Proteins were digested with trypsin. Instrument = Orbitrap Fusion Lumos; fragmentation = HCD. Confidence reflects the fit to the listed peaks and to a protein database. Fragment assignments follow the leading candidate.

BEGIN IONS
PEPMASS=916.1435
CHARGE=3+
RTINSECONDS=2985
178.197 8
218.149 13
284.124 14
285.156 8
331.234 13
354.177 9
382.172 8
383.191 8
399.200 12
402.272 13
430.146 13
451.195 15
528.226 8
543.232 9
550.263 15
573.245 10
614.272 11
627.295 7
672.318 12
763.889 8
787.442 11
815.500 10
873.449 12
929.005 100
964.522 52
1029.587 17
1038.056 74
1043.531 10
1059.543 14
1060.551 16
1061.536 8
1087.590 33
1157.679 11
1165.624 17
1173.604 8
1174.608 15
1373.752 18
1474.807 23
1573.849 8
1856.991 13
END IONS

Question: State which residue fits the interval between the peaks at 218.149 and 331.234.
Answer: The gap comes to 113.085. The residue that fits is leucine or isoleucine (L/I), residue mass 113.084.

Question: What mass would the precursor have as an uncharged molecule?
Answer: A neutral mass of 2745.409 Da follows from (m/z − 1.00728) × 3.

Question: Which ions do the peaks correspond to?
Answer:
  218.149 y_2
  331.234 y_3
  402.272 y_4
  815.500 y_8
  1029.587 y_10
  1157.679 y_11
  1373.752 y_13
  1474.807 y_14
  787.442 y_15++
  1856.991 y_18
  929.005 y_18++
  964.522 y_19++
  1038.056 y_20++
  1087.590 y_21++
  1174.608 y_22++
  285.156 b_3
  399.200 b_4
  573.245 b_5
  672.318 b_6
  1165.624 y_22-H2O++
  382.172 b_4-NH3
  284.124 internal-PAD
  383.191 internal-PADV

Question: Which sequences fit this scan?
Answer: LGNNC(+71.04)VFAPADVTSEKDVQTALALAK (90%)

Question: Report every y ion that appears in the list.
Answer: y2, y3, y4, y8, y10, y11, y13, y14, y15, y18, y19, y20, y21 and y22.